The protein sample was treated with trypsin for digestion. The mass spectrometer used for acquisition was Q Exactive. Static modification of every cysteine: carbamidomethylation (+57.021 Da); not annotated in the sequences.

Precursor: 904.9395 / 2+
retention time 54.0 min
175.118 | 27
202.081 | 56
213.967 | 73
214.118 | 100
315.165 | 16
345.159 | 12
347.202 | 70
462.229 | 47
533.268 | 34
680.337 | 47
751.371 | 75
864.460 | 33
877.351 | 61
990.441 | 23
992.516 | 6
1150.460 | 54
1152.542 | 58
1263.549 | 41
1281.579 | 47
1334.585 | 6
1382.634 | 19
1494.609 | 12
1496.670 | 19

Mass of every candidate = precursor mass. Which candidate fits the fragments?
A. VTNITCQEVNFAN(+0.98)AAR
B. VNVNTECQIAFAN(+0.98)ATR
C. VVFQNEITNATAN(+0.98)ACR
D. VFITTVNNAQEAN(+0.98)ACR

Option B.

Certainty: firm, 99%
Matched peaks:
214.118: b2+
751.371: y7+
347.202: y3+
1152.542: y10+
462.229: y4+
1281.579: y11+
680.337: y6+
533.268: y5+
864.460: y8+
175.118: y1+
1496.670: y13+
1382.634: y12+
315.165: VNT internal
992.516: y9+